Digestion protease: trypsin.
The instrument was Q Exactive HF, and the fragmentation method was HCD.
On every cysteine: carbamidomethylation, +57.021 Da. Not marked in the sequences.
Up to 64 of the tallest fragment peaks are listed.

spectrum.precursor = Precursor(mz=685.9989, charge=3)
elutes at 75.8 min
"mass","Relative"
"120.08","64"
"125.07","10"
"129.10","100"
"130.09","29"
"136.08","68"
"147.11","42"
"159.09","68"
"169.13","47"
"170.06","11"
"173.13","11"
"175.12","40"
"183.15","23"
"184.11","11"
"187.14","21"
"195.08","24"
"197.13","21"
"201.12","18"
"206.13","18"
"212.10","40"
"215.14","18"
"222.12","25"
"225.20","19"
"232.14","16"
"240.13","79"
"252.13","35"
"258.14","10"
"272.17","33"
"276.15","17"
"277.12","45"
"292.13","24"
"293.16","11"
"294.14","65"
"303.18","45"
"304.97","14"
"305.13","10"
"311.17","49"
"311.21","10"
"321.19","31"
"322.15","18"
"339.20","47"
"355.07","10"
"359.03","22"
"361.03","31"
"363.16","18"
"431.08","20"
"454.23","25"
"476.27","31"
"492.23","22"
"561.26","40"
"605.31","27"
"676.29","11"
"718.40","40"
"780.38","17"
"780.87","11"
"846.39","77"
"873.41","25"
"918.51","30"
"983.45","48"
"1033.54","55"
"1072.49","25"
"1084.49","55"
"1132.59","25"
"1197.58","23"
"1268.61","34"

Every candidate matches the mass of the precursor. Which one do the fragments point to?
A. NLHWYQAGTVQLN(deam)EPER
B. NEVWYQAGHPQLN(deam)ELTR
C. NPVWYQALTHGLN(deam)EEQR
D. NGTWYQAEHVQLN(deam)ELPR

Selected: C, NPVWYQALTHGLN(deam)EEQR. Series b and y, matched ions: 2 for A, 1 for B, 14 for C and 2 for D.

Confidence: confident, 99%
What each peak is:
- 136.08: imm. Y
- 159.09: imm. W
- 175.12: y1
- 184.11: a2
- 195.08: b2-NH3
- 212.10: b2
- 293.16: b3-H2O
- 294.14: b3-NH3
- 303.18: y2
- 311.17: b3
- 363.16: internal YQA
- 492.23: y8++
- 561.26: y4
- 676.29: y5
- 780.38: y13++
- 846.39: y7
- 873.41: y14++
- 983.45: y8
- 1084.49: y9
- 1197.58: y10
- 1268.61: y11